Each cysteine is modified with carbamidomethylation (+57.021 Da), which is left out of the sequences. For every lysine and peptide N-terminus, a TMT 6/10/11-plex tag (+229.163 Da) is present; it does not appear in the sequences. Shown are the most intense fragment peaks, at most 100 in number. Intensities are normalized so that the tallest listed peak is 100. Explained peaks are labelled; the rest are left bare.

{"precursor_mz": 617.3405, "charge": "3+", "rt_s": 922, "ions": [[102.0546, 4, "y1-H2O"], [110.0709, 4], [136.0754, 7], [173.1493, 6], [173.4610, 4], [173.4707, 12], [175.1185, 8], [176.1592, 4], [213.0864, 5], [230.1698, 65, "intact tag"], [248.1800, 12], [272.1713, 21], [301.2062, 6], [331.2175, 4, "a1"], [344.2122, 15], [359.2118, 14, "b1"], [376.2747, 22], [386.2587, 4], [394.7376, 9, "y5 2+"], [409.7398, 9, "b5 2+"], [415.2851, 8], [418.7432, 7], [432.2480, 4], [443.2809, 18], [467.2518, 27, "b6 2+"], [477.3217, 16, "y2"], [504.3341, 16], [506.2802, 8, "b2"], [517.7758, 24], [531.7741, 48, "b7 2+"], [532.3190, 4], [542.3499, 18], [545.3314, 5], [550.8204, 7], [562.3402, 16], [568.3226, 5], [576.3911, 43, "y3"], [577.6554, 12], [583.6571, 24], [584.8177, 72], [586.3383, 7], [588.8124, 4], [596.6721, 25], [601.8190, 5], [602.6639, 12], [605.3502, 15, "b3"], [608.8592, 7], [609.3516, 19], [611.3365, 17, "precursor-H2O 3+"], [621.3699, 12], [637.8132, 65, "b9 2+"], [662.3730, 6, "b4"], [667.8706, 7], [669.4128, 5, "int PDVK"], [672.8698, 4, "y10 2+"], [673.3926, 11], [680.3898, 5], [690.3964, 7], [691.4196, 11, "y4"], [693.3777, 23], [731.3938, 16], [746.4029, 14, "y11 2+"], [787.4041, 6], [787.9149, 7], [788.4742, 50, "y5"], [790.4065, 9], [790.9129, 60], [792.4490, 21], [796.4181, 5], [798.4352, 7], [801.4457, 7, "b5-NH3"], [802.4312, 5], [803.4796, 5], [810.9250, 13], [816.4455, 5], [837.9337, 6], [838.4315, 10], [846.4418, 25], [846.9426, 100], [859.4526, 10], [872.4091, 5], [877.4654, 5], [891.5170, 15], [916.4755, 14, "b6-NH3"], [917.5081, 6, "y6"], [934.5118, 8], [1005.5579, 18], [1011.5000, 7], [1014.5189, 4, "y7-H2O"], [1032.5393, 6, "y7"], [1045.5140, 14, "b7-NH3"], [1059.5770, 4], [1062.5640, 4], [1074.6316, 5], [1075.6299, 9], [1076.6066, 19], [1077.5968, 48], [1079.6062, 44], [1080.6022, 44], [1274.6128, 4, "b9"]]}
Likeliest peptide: EFVGRDEPDVKT [high]
Mods: only the fixed ones; Formula: C76[13C]8H134N18[15N]2O26; Monoisotopic mass: 1848.9987 Da; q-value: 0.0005; Protein match: Phosphoglucomutase (CTHT_0010310, G0S0K2); Residues: 543-554; Taxon: Chaetomium thermophilum; Precursor neutral mass: 1849.000 Da; Order taken from the database: K11-T12

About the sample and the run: Material from Thermochaetoides thermophila was analysed. The peptides result from digestion with trypsin. Precursors were fragmented using HCD; instrument: Q Exactive Plus.